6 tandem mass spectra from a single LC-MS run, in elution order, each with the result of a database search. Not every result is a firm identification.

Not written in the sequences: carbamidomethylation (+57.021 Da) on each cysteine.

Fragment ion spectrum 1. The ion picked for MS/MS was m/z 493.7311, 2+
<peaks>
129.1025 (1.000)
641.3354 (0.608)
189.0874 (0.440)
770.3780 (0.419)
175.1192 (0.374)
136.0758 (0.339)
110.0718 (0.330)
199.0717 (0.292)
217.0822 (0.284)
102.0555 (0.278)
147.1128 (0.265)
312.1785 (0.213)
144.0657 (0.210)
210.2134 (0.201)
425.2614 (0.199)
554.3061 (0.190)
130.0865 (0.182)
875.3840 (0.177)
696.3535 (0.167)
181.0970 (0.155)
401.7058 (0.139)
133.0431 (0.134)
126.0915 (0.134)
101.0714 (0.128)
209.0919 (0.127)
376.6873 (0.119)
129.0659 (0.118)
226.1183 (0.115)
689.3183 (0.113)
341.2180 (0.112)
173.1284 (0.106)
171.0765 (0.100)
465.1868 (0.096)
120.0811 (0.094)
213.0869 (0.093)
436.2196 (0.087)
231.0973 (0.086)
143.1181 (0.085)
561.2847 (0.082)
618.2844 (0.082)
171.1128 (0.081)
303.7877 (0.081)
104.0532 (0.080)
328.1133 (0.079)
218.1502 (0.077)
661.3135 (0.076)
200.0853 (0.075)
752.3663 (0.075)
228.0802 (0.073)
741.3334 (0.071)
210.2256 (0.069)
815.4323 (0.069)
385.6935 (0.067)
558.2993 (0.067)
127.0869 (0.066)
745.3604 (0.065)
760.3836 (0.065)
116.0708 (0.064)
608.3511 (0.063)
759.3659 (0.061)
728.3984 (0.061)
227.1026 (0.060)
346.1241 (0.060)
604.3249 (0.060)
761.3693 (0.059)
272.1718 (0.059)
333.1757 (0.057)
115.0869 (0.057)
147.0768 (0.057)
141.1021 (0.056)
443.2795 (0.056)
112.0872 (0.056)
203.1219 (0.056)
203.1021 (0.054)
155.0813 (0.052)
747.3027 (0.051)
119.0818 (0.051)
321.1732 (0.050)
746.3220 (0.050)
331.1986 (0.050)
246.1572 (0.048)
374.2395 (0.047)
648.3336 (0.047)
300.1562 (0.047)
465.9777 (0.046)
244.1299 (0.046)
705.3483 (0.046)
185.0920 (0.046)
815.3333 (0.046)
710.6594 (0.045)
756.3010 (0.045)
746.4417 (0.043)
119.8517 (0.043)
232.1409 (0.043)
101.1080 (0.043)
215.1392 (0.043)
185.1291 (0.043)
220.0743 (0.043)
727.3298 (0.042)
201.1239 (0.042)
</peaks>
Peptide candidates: {"DTESELHR": "98%"}
Mods: none; Error: +1.2 ppm; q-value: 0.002
Marked peaks:
immonium E 102.0555
immonium H 110.0718
immonium R-NH3 112.0872
y1 175.1192
a2 189.0874
b2-H2O 199.0717
b2 217.0822
y2 312.1785
y5++ 321.1732
b3-H2O 328.1133
b3 346.1241
y6-H2O++ 376.6873
y6++ 385.6935
y3 425.2614
y7++ 436.2196
y4 554.3061
y5 641.3354
y6-H2O 752.3663
y6 770.3780

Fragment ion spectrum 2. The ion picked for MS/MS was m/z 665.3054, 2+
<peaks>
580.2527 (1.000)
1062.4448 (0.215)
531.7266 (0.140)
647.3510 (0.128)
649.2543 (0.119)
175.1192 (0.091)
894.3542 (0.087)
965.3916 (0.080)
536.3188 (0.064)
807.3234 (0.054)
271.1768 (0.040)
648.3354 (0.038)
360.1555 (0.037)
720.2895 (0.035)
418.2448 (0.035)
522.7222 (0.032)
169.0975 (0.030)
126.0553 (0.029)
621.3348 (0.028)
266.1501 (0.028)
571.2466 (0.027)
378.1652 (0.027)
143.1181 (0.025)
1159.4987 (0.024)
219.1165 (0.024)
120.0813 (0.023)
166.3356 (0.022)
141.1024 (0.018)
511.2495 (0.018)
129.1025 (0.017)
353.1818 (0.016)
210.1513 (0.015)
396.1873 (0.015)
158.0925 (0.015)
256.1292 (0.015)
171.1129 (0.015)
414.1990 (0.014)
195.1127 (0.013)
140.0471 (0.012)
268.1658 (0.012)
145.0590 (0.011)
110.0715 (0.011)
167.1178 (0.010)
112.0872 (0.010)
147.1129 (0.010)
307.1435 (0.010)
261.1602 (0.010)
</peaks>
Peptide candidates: unidentified

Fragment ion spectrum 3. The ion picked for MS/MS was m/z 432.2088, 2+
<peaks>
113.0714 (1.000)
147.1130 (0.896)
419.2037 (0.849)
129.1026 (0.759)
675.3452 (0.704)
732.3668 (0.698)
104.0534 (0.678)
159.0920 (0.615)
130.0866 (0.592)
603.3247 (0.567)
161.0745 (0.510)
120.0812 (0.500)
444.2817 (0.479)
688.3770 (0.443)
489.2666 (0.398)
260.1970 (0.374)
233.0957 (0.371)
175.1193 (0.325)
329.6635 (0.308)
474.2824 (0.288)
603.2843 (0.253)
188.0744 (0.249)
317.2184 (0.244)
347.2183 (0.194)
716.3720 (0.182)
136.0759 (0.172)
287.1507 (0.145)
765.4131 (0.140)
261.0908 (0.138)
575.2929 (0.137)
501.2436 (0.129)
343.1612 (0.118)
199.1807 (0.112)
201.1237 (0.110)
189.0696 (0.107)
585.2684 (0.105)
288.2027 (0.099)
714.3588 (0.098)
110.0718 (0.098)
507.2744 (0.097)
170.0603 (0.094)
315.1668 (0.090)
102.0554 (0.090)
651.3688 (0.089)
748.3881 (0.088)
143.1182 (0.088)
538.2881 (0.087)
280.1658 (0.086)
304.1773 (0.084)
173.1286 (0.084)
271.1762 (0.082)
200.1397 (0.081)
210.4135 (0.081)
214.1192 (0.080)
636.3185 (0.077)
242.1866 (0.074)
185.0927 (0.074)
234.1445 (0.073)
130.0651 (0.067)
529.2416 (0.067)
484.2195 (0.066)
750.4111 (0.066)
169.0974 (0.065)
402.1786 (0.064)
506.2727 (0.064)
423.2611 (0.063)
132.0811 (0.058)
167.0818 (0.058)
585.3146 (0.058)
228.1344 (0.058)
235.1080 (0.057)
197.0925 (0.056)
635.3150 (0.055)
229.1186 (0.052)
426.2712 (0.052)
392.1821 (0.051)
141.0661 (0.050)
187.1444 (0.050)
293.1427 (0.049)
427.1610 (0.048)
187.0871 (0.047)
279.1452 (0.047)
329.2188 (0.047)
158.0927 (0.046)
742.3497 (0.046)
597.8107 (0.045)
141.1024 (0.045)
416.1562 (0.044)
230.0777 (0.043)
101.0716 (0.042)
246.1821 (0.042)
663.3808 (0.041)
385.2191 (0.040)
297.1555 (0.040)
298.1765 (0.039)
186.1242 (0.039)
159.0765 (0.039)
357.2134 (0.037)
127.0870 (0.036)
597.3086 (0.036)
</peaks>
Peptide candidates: unknown

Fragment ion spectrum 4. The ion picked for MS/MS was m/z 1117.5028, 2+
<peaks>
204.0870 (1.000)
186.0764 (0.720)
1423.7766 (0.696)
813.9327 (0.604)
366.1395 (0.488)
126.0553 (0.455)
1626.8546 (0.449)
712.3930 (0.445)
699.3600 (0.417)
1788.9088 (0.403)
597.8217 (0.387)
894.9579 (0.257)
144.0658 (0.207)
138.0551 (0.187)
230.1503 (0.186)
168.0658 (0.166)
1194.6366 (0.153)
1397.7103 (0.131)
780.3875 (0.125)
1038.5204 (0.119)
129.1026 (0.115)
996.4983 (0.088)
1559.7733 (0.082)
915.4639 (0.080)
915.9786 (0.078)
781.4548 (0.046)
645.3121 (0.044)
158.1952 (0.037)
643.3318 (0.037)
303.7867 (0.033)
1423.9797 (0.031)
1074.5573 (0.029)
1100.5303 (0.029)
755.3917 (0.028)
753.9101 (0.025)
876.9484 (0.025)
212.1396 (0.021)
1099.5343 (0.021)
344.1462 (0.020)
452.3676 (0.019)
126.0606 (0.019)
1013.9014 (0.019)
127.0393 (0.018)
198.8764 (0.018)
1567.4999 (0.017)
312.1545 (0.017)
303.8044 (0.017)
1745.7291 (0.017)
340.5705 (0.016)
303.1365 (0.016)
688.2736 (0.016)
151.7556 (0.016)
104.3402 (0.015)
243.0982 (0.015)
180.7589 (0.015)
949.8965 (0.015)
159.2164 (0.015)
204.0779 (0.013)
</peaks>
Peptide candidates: not identified

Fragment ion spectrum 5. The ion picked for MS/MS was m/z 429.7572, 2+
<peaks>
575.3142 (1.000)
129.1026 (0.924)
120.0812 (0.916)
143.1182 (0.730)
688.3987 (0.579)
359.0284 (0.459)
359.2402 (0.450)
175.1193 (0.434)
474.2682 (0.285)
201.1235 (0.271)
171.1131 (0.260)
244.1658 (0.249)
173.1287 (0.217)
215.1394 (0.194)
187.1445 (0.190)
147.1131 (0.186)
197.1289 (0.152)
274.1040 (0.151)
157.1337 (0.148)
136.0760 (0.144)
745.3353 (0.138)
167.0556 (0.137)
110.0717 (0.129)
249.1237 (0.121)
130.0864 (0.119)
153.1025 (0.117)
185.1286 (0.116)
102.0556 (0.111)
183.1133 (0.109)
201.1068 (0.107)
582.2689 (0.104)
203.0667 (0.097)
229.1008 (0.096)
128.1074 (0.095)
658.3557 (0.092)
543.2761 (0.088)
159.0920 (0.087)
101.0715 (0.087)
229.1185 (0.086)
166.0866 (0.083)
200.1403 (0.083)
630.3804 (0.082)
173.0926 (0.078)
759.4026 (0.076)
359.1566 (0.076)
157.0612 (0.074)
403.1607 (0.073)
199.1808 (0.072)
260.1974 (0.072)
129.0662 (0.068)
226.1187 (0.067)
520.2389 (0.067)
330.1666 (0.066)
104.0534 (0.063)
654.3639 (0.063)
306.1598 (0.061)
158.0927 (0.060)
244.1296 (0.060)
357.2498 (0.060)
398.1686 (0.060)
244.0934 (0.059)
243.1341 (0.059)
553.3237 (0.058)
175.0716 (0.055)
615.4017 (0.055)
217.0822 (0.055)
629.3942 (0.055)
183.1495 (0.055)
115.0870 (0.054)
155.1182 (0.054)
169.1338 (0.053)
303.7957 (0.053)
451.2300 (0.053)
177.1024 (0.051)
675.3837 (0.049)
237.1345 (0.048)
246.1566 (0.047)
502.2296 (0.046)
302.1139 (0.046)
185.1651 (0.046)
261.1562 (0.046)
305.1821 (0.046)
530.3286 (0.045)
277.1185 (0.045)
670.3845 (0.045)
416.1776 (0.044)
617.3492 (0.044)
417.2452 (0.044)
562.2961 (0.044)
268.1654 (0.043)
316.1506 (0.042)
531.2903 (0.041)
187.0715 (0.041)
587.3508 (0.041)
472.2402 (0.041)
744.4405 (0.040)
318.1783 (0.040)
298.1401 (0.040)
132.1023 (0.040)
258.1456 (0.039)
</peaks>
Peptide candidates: {"GLITDLAR": "95%"}
Mods: none; Error: +3.2 ppm; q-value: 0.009
Marked peaks:
a2 143.1182
b2-H2O 153.1025
y1-NH3 158.0927
b2 171.1131
y1 175.1193
y2 246.1566
internal-ITD 330.1666
y3 359.2402
y4 474.2682
y5 575.3142
y6-H2O 670.3845
y6 688.3987

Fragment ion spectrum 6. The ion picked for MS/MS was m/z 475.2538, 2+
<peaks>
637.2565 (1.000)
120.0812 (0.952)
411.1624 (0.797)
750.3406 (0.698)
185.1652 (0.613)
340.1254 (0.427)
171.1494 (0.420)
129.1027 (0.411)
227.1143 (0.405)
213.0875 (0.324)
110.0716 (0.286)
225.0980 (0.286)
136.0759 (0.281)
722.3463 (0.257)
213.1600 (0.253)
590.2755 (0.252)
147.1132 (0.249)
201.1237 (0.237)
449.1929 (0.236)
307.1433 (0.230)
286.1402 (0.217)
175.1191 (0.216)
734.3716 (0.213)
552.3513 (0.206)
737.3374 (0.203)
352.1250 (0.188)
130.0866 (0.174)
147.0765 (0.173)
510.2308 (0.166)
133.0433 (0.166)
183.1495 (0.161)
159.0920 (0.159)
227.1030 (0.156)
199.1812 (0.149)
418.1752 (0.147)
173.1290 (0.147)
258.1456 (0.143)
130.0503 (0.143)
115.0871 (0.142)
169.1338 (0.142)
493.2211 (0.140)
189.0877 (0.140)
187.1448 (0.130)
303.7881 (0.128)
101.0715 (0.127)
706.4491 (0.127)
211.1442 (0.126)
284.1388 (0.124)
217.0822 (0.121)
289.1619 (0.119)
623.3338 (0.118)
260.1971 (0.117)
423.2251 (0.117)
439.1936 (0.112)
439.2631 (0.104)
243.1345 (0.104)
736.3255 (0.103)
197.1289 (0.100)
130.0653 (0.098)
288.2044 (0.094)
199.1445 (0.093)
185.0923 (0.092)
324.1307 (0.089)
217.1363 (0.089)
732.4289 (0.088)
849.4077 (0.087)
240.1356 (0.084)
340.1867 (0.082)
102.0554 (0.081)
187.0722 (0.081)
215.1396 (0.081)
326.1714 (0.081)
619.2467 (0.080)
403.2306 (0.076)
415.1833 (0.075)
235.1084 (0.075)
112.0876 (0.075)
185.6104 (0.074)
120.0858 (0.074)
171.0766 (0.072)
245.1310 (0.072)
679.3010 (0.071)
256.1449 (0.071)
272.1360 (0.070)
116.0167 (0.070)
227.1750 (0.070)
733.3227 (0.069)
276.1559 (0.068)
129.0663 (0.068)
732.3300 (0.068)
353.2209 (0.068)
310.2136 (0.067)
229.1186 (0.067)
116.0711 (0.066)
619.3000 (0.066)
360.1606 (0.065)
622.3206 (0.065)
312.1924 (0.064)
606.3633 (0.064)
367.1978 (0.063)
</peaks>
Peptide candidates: {"LVFPWCK": "80%", "another sequence or form": "20%"}
Marked peaks:
immonium F 120.0812
y1-H2O 129.1027
y1-NH3 130.0866
immonium C(cam) 133.0433
y1 147.1132
immonium W 159.0920
a2 185.1652
b2 213.1600
y2 307.1433
y3 493.2211
y4 590.2755
y5 737.3374

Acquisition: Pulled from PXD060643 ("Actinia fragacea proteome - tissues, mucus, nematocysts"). Sample source (organism): Actinia fragacea. Sample details: extract: SDT buffer protein extract, trypsin digest. Cleavage enzyme: trypsin. Instrument: Q Exactive HF; fragmentation: HCD.